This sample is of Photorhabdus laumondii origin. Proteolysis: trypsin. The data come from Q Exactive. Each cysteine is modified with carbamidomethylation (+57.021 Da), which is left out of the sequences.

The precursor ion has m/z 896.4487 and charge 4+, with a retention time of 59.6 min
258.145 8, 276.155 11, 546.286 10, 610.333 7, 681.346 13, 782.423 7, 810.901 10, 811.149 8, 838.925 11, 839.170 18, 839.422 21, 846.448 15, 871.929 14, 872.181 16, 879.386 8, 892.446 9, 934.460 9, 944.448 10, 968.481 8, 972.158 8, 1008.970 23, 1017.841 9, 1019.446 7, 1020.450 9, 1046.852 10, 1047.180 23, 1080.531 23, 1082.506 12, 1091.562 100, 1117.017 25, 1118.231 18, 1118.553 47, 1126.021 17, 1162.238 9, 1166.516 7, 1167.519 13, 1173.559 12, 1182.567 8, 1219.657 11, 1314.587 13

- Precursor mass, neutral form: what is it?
  It comes to 3581.766 Da, via (m/z − 1.00728) × 4.

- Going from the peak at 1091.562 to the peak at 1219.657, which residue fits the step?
  The interval measures 128.095 and matches lysine (K), residue mass 128.095.

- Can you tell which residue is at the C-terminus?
  It is lysine (K).

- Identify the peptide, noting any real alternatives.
  VMITSHLGRPTEGEYSEEFSLKPVVDYLEEK (confidence 0.99)

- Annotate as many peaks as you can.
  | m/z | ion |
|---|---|
| 1091.562 | y9+ |
| 1118.553 | y29+++ isotope |
| 1117.017 | b20-H2O++ |
| 1080.531 | y28+++ |
| 1008.970 | b18++ |
| 1047.180 | y27+++ isotope |
| 839.422 | y29++++ 2nd isotope |
| 839.170 | y29++++ isotope |
| 1118.231 | y29+++ |
| 1126.021 | b20++ |
| 681.346 | y5+ |
| 1082.506 | b19++ |
| 1173.559 | b21-H2O++ |
| 276.155 | y2+ |
| 838.925 | y29++++ |
| 1219.657 | y10+ |
| 944.448 | b17++ |
| 546.286 | y9++ |
| 1046.852 | y27+++ |
| 934.460 | y24+++ |
| 1017.841 | y26+++ |
| 258.145 | y2-H2O+ |
| 1182.567 | b21++ |
| 972.158 | y25+++ |
| 610.333 | y10++ |
| 782.423 | b7+ |